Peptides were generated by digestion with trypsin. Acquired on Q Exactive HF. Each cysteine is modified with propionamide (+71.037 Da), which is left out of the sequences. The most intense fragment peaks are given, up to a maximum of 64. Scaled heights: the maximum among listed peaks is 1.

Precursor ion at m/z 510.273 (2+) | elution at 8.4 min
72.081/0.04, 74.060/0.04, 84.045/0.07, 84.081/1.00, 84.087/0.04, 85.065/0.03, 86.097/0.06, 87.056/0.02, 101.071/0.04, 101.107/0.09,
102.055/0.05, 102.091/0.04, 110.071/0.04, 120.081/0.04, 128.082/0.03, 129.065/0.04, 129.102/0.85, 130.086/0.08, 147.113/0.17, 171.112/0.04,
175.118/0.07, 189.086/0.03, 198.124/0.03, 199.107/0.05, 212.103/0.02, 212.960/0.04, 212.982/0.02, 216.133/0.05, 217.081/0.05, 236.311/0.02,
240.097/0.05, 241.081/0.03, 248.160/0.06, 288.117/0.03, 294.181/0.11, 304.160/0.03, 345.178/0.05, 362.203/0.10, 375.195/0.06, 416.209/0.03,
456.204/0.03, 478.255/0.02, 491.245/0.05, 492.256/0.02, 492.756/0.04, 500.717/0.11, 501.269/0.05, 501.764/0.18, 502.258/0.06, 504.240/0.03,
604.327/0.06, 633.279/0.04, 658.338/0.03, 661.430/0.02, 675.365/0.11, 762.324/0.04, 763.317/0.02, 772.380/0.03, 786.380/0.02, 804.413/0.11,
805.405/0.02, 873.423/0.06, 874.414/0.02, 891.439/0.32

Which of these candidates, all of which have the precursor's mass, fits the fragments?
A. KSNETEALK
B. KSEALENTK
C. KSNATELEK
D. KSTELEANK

Candidate B.

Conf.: confident
Peaks accounted for:
m/z 84.08: Imm-K-NH3
m/z 129.10: y1-H2O
m/z 891.44: y8
m/z 501.76: precursor-NH3^2+
m/z 147.11: y1
m/z 675.37: y6
m/z 804.41: y7
m/z 362.20: y3
m/z 101.11: a1
m/z 130.09: y1-NH3
m/z 84.05: Imm-E-H2O
m/z 604.33: y5
m/z 248.16: y2
m/z 873.42: b8
m/z 86.10: Imm-L/I
m/z 491.25: y4
m/z 501.27: precursor-H2O^2+
m/z 216.13: b2
m/z 102.06: Imm-E
m/z 199.11: b2-NH3
m/z 345.18: b3
m/z 74.06: Imm-T
m/z 288.12: internal SEA
m/z 658.34: b6
m/z 198.12: b2-H2O
m/z 772.38: b7
m/z 416.21: b4
m/z 87.06: Imm-N
m/z 874.41: y8-NH3
Probably mixed in: QQEEEAER [z=2] - y1 175.12, y2 304.16, y3 375.20, y4 504.24, y5 633.28, y6 762.32